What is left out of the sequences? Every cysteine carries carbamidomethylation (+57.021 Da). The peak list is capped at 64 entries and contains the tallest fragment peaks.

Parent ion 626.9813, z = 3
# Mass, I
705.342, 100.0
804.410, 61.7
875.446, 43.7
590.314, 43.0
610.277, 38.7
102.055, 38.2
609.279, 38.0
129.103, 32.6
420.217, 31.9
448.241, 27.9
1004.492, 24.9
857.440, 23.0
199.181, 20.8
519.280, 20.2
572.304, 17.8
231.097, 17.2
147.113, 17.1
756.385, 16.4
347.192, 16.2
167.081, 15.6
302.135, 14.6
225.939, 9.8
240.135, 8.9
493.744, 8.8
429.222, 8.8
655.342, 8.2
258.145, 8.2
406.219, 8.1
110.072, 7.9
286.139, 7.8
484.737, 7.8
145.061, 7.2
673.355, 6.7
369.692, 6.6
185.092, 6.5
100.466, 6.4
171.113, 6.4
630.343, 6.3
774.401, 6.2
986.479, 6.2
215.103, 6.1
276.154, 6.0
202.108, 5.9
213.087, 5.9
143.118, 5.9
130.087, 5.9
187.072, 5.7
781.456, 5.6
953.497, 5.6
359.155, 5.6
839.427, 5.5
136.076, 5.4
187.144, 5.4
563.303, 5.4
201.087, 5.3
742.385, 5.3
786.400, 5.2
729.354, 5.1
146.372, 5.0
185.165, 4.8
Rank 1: [+43.0058]-TLKGETTTEAVDAATAEK 85%
Modifications: carbamylation on the N-terminus
Elemental formula: C77H131N21O33
Precursor error: +0.1 ppm
Share of listed intensity explained: 71%
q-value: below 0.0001
Protein match: Immunoglobulin G-binding protein G (spg, P06654)
Location: 237-254
Protein's organism: Streptococcus sp.
Precursor neutral mass: 1877.922 Da
Order not fixed by the main ion series: K3-E5
Explained peaks:
102.055 → E immonium
129.103 → y1-H2O
130.087 → y1-NH3
143.118 → int(AV-CO)
145.061 → b1
147.113 → y1
171.113 → int(AV)
187.072 → int(GE)
201.087 → int(EA)
213.087 → int(ET-H2O)
215.103 → int(VD)
231.097 → int(ET)
240.135 → b2-H2O
258.145 → b2
276.154 → y2
286.139 → int(AVD)
302.135 → int(TEA)
347.192 → y3
359.155 → int(DAAT)
429.222 → b8-H2O²⁺
448.241 → y4
493.744 → b9-H2O²⁺
519.280 → y5
572.304 → b5
590.314 → y6
655.342 → b6-H2O
673.355 → b6
705.342 → y7
756.385 → b7-H2O
774.401 → b7
786.400 → y8-H2O
804.410 → y8
857.440 → b8-H2O
875.446 → b8
986.479 → b9-H2O
1004.492 → b9

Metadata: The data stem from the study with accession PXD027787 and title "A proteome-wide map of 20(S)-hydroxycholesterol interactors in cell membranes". The origin of the sample is Mus musculus. A biotinylated, photoreactive chemoproteomics probe mimicking the osteogenic oxysterol 20(S)-hydroxycholesterol was used to map its protein interactors in membranes of living mouse fibroblasts. Probe pulldowns with competition by 20(S)-hydroxycholesterol and related sterols were quantified by TMT multiplexing or label-free analysis. Recorded for this sample: strain: NIH3T3; material: cell lysate; extract: biotinylated 20(S)-hydroxycholesterol probe pulldown. Enzyme used for proteolysis: trypsin. Ion dissociation was performed by HCD.